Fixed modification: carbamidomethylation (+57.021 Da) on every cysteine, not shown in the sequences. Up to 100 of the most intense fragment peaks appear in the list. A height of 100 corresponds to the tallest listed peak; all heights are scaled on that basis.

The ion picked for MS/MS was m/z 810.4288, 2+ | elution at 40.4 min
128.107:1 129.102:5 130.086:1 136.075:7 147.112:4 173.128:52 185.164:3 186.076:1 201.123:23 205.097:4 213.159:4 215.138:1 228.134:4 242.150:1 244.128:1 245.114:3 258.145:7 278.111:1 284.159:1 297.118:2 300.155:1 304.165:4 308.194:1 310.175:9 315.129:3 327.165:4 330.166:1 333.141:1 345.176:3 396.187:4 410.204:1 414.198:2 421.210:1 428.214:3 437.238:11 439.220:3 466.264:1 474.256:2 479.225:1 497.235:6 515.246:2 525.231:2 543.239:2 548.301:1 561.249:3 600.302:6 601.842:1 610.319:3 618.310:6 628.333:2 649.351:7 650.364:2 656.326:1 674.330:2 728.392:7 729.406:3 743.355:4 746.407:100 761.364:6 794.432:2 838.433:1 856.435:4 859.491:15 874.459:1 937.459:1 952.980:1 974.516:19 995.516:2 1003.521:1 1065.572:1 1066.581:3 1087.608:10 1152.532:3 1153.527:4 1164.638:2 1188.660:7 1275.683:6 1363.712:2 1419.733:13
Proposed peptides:
* TVGSSTLDIPPLEYK (very high, 99%)
Modifications: none
Formula: C73H118N16O25
Calculated mass: 1618.8454 Da
Explained intensity: 77%
Bond coverage: 12 of 14
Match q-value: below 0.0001
Source protein: RRM domain-containing protein (NEZAVI_LOCUS10099, A0A9P0MSG6)
Protein positions: 131-145
Protein's organism: Nezara viridula
Observed mass: 1618.843 Da
Residues whose order the peaks leave open: T1-V2, P11-L12
Assigned peaks: 147.112 is y1, 310.175 is y2, 439.220 is y3, 649.351 is y5, 746.407 is y6, 859.491 is y7, 974.516 is y8, 1087.608 is y9, 1188.660 is y10, 1275.683 is y11, 1419.733 is y13, 201.123 is b2, 258.145 is b3, 345.176 is b4, 761.364 is b8, 874.459 is b9, 129.102 is y1-18, 130.086 is y1-17, 421.210 is y3-18, 728.392 is y6-18, 327.165 is b4-18, 414.198 is b5-18, 515.246 is b6-18, 628.333 is b7-18, 743.355 is b8-18, 856.435 is b9-18, 173.128 is a2, 215.138 is int(TL), 244.128 is int(VGS), 308.194 is int(IPP), 330.166 is int(TLD), 333.141 is int(GSST), 437.238 is int(PPLE), 600.302 is int(PPLEY), 136.075 is Imm-Y

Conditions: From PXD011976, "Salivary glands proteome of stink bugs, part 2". Taxonomy: Nezara viridula. Experimental condition: material: salivary glands; sex and stage: mature female; extract: soluble protein extract, trypsin digest. The peptides come from proteins digested with trypsin. The mass spectrometer was Q Exactive Plus.